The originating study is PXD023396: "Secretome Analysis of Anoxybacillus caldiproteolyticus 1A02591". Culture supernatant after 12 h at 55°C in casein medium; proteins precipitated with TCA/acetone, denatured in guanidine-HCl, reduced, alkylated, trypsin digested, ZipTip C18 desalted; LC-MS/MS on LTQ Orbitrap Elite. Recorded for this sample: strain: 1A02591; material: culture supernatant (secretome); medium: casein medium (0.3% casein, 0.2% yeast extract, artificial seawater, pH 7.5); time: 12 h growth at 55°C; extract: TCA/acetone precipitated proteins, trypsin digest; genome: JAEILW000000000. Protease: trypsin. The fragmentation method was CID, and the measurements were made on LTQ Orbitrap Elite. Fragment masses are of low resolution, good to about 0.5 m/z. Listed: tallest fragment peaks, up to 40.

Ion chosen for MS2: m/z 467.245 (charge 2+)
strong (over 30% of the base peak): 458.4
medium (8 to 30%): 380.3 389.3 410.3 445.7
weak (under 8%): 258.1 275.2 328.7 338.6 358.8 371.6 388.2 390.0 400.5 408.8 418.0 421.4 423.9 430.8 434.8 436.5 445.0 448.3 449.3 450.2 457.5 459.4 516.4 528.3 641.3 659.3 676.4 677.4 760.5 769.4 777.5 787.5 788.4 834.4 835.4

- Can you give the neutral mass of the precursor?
  The value is 932.475 Da, the product of (m/z − 1.00728) and 2.

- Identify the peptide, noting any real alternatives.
  VGTC[Carbamidomethyl]GAIQK (firm)

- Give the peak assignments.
    458.4 p-H2O(2+)
  389.3 y7(2+)
  380.3 y7-H2O(2+)
  516.4 y5
  676.4 y6
  834.4 y8
  777.5 y7
  787.5 b8
  835.4 y8 isotope
  677.4 y6 isotope
  788.4 b8 isotope

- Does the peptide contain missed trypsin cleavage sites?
  Missed sites: 0.